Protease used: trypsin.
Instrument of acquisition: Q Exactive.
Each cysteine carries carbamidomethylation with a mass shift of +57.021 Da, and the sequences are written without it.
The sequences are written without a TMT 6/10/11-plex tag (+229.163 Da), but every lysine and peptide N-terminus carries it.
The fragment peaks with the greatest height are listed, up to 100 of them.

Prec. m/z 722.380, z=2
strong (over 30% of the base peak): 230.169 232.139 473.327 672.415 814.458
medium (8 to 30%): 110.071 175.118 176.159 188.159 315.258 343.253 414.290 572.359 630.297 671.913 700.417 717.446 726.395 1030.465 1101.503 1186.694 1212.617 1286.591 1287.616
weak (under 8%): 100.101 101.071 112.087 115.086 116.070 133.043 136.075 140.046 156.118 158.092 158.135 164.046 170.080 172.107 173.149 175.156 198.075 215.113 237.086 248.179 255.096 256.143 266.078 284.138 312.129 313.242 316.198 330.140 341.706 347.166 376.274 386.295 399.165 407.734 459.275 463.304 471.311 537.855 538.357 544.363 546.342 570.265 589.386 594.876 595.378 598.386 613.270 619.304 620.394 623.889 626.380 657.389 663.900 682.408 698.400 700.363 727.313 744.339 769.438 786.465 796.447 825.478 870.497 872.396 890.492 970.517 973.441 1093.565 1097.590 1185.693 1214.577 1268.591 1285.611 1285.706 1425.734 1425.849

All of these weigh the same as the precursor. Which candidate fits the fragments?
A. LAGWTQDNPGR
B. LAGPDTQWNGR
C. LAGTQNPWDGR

Choose C, LAGTQNPWDGR.

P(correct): 0.99
Fragment matches: 232.139 is y2, 230.169 is intact tag, 814.458 is b6, 343.253 is b1, 1101.503 is y10, 315.258 is a1, 1212.617 is b9, 700.417 is b5, 175.118 is y1, 414.290 is b2, 630.297 is y5, 1030.465 is y9, 572.359 is b4, 399.165 is internal PWD, 471.311 is b3, 613.270 is y5-NH3, 215.113 is y2-NH3, 786.465 is a6, 158.092 is y1-NH3, 727.313 is y6-NH3, 112.087 is immonium R-NH3, 386.295 is a2, 544.363 is a4, 347.166 is y3, 744.339 is y6, 330.140 is y3-NH3, 682.408 is b5-H2O, 1097.590 is b8, 101.071 is immonium Q, 796.447 is b6-H2O, 872.396 is y7, 973.441 is y8